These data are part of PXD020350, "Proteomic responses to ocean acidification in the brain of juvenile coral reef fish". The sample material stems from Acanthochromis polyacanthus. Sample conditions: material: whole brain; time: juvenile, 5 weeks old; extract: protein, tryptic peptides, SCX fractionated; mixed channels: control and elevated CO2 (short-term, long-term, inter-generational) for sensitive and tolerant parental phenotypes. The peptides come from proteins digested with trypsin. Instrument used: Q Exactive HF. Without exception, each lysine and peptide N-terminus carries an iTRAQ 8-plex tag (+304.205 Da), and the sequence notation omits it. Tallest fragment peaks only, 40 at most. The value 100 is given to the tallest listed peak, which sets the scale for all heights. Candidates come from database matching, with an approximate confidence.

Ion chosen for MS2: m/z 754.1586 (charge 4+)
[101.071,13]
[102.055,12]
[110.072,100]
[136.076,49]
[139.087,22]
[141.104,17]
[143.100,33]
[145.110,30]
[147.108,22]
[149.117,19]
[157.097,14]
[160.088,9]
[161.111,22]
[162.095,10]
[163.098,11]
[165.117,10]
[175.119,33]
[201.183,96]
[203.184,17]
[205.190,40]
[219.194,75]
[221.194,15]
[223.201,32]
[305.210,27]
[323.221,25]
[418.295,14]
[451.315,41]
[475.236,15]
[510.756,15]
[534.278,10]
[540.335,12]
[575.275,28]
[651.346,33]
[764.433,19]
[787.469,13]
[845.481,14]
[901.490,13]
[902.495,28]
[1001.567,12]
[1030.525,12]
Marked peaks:
175.119: y1
651.346: y5
764.433: y6
901.490: y7
1030.525: y8
534.278: b2
540.335: b4 2+
845.481: b10-H2O 2+
101.071: immonium Q
102.055: immonium E
110.072: immonium H
136.076: immonium Y
305.210: tag ion
Leading candidate: NDKLAQDNLSYIEHIFEISR
Match probability: 90%
Molecular formula: C120[13C]14H213N35[15N]2O41
Precursor error: -2.6 ppm
Cleavages seen: 7 of 19
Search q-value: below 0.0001
Taxon: Acanthochromis polyacanthus
Residues the ladder does not order: N1-D2, K3-L4, A5-I12, F16-S19